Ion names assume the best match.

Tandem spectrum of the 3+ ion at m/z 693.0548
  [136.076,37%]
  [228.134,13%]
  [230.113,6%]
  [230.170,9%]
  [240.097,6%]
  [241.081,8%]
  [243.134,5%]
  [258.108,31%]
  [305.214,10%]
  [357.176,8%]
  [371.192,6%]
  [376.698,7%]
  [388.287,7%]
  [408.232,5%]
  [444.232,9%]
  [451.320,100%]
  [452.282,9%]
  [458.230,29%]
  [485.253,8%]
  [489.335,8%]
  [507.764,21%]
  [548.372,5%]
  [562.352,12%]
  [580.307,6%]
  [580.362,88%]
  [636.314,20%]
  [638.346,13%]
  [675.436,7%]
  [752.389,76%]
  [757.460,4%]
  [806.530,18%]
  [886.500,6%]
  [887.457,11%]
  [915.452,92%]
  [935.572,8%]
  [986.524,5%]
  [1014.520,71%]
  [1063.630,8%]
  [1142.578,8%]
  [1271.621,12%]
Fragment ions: Y immonium 136.076; VQ internal 228.134; QE-CO internal 230.113; QE-H2O internal 240.097; EL internal 243.134; QE internal 258.108; cleaved tag 305.214; VQE internal 357.176; QEL internal 371.192; y1 451.320; b1 452.282; y2-H2O 562.352; y2 580.362; b3 638.346; y3-H2O 675.436; b4 752.389; y4 806.530; a5 887.457; b5 915.452; y5 935.572; a6 986.524; b6 1014.520; y6 1063.630; b7 1142.578; b8 1271.621
Call: (tmtpro)-FGENYVQELLEK(tmtpro) (99%)
Modifications: a TMTpro tag on the N-terminus and a TMTpro tag on K12
Backbone bonds with an ion: 9 of 11
Source protein: Pyridoxal phosphate homeostasis protein (PLPBP, O94903)
Position in protein: 65-76
Taxon: Homo sapiens
Observed mass: 2076.143 Da
Residues whose order the peaks leave open: G2-E3

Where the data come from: The sample was obtained from Homo sapiens. Sample details: strain: GSC456; material: glioblastoma stem cells; health: glioblastoma; fraction: 04. The digest was prepared with trypsin. How were the spectra acquired? On Orbitrap Fusion Lumos, using HCD.